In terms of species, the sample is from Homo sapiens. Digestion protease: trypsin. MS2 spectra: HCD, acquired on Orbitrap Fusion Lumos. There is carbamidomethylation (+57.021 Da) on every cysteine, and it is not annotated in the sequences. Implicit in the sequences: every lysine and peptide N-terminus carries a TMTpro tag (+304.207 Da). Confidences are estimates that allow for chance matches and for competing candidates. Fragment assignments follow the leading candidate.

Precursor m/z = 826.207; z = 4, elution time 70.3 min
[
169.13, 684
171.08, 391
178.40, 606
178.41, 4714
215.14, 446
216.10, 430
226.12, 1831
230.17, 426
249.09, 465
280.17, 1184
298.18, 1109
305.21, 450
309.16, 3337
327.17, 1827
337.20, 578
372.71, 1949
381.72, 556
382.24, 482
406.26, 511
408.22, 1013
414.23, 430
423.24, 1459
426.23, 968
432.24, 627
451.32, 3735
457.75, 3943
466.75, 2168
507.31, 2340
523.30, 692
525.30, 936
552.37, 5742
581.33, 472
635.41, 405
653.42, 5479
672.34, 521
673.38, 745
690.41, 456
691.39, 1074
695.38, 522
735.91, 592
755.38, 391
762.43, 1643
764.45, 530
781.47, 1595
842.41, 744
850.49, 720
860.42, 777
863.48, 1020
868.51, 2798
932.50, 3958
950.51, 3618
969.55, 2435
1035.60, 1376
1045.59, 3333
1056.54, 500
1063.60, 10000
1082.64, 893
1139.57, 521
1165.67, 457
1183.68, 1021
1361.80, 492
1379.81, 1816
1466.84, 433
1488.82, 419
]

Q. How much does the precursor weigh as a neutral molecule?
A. A neutral mass of 3300.799 Da follows from (m/z − 1.00728) × 4.

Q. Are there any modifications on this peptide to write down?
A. Yes. To be listed: oxidation on M14.

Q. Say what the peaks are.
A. 215.14 is internal TL | 216.10 is internal SQ | 226.12 is internal PQ | 249.09 is internal M[+15.9949]T | 280.17 is internal SLP-H2O | 298.18 is internal SLP | 305.21 is cleaved tag | 309.16 is internal PQT-H2O | 327.17 is internal PQT | 382.24 is y4-H2O^2 | 406.26 is b1 | 426.23 is internal SLPQ | 451.32 is y1 | 507.31 is b2 | 525.30 is internal PQTVV | 552.37 is y2 | 635.41 is y3-H2O | 653.42 is y3 | 672.34 is internal PQTVVM[+15.9949] | 673.38 is b4-H2O | 690.41 is y10^2 | 691.39 is b4 | 762.43 is b5 | 764.45 is y4-NH3 | 781.47 is y4 | 850.49 is y5-H2O | 863.48 is b6 | 868.51 is y5 | 932.50 is b7-H2O | 950.51 is b7 | 969.55 is y6 | 1035.60 is a8 | 1045.59 is b8-H2O | 1063.60 is b8 | 1082.64 is y7 | 1165.67 is y8-H2O | 1183.68 is y8 | 1361.80 is y10-H2O | 1379.81 is y10 | 1466.84 is y11 | 1488.82 is b12

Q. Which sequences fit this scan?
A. TTPSATSLPQTVVM[+15.9949]TSPVTLTSQTTK
P(correct): 99%

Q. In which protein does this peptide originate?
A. Cyclic AMP-dependent transcription factor ATF-1 (ATF1, P18846), residues 183 to 208.

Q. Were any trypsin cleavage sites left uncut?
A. Zero.

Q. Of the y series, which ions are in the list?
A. y1, y2, y3, y4, y5, y6, y7, y8, y10 and y11.